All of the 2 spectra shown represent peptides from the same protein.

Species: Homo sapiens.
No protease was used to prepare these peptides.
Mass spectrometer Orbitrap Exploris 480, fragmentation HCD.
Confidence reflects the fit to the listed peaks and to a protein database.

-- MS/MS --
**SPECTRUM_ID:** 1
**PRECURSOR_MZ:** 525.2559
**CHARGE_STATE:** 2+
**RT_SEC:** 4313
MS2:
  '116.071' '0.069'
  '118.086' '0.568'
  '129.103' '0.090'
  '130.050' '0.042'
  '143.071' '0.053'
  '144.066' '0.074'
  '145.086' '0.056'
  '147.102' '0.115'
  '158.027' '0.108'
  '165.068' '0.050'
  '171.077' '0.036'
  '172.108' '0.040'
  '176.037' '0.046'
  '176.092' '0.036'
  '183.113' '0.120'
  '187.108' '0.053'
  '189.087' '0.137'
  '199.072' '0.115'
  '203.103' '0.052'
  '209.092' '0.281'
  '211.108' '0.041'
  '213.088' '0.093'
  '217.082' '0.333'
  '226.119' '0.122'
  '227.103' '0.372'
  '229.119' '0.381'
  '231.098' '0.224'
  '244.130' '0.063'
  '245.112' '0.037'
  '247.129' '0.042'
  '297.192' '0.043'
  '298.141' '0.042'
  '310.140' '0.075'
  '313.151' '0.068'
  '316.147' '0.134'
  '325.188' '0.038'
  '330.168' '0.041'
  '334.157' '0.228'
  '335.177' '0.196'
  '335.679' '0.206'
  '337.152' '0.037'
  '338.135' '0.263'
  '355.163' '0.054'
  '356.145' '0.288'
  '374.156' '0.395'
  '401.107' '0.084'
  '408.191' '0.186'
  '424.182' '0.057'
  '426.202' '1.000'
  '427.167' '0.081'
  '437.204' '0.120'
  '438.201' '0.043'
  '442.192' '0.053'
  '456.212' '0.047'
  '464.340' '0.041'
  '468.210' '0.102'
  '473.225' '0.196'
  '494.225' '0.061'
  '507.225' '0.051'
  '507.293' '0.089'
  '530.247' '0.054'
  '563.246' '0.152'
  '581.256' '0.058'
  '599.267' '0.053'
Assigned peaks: [(118.086, "y1"), (374.156, "b3"), (229.119, "y2-H2O"), (227.103, "b2-H2O"), (356.145, "b3-H2O"), (334.157, "y3"), (473.225, "b4"), (316.147, "y3-H2O"), (226.119, "int. VGS-H2O"), (144.066, "b1"), (116.071, "a1"), (244.130, "int. VGS"), (530.247, "b5"), (599.267, "b6-H2O"), (247.129, "y2"), (330.168, "int. TEV"), (245.112, "b2")]
Proposed sequence: (+42.01)-TTEVGSVSEV
Reliability: near certain

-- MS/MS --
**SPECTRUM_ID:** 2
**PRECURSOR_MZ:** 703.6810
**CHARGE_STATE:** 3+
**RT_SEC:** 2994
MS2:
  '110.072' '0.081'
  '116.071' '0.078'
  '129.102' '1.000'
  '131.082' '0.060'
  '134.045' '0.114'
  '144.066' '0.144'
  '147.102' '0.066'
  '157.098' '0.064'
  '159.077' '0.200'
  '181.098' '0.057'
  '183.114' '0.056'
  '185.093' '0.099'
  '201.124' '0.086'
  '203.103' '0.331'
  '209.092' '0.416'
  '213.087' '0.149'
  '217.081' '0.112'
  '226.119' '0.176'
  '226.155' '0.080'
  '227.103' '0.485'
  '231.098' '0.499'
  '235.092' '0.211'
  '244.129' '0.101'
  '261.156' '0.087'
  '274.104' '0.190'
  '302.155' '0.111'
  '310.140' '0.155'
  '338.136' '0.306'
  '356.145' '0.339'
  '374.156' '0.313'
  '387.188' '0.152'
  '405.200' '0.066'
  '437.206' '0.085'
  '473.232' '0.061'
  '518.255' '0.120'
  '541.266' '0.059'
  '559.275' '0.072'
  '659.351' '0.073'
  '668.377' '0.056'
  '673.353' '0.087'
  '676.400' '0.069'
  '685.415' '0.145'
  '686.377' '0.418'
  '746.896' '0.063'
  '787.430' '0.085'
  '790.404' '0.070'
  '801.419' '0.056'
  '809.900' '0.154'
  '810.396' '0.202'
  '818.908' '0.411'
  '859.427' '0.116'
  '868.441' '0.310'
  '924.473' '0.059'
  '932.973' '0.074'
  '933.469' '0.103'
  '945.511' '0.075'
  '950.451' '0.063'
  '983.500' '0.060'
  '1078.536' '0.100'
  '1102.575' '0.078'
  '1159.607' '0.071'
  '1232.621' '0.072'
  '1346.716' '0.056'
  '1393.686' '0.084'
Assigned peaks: [(227.103, "b2-H2O"), (818.908, "y16²⁺"), (356.145, "b3-H2O"), (374.156, "b3"), (868.441, "y17²⁺"), (235.092, "y2"), (810.396, "y16-NH3²⁺"), (274.104, "y3-H2O"), (226.119, "int. VGS-H2O"), (809.900, "y16-H2O²⁺"), (387.188, "y4-H2O"), (144.066, "b1"), (859.427, "y17-H2O²⁺"), (134.045, "y1"), (217.081, "y2-H2O"), (933.469, "y18²⁺ 13C"), (244.129, "int. VGS"), (1078.536, "y10"), (1393.686, "y13"), (116.071, "a1"), (932.973, "y18²⁺"), (1159.607, "y11-H2O"), (790.404, "y15²⁺"), (405.200, "y4"), (950.451, "y9"), (473.232, "b4"), (983.500, "y19²⁺")]
Proposed sequence: (+42.01)-TTEVGSVSEVKKDSSQLGTD
Reliability: near certain

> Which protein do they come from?
Band 4.1-like protein 2 (EPB41L2, O43491).

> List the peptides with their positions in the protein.
TTEVGSVSEV (2-11), TTEVGSVSEVKKDSSQLGTD (2-21).

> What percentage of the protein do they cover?
2%, that is 20 of 1005 residues.